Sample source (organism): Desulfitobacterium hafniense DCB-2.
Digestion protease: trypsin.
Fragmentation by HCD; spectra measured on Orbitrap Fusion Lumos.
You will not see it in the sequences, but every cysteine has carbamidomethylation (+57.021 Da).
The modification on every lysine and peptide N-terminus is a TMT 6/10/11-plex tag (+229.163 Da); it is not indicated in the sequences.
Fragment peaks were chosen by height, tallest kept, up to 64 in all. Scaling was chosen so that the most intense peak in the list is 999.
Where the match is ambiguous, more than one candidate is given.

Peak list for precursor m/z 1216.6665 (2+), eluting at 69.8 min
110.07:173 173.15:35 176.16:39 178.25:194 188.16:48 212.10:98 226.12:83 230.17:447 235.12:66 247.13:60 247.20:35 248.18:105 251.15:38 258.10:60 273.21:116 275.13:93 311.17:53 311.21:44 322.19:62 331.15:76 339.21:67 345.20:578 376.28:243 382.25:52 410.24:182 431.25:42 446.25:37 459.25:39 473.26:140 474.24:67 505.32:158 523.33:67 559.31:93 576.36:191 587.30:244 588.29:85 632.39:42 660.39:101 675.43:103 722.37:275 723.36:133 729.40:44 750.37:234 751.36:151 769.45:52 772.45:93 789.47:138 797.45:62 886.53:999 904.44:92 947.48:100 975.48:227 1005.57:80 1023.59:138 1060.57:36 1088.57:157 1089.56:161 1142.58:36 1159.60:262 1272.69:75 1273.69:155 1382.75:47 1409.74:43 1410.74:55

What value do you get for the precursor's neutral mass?
The calculation (m/z − 1.00728) × 2 returns 2431.318 Da.

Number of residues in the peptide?
Peptide length = 18 residues.

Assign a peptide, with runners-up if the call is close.
DQNYPGAIAIHHPNVAEK, 0.99

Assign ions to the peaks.
110.07 -> imm. H, 212.10 -> internal-PN, 226.12 -> internal-PGA, 230.17 -> whole tag, 235.12 -> internal-HP, 247.13 -> internal-HH-CO, 251.15 -> internal-IH, 275.13 -> internal-HH, 311.17 -> internal-PNV, 322.19 -> internal-AIH, 339.21 -> internal-PGAI, 345.20 -> b1, 376.28 -> y1, 410.24 -> internal-PGAIA, 459.25 -> internal-AIHH, 473.26 -> b2, 505.32 -> y2, 523.33 -> internal-PGAIAI, 559.31 -> a3, 576.36 -> y3, 587.30 -> b3, 675.43 -> y4, 722.37 -> a4, 750.37 -> b4, 772.45 -> y5-NH3, 789.47 -> y5, 886.53 -> y6, 904.44 -> b6, 947.48 -> a7, 975.48 -> b7, 1005.57 -> y7-H2O, 1023.59 -> y7, 1060.57 -> a8, 1088.57 -> b8, 1089.56 -> b8 isotope, 1142.58 -> b9-NH3, 1159.60 -> b9, 1272.69 -> b10, 1409.74 -> b11, 1410.74 -> b11 isotope

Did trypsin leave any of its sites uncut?
Zero.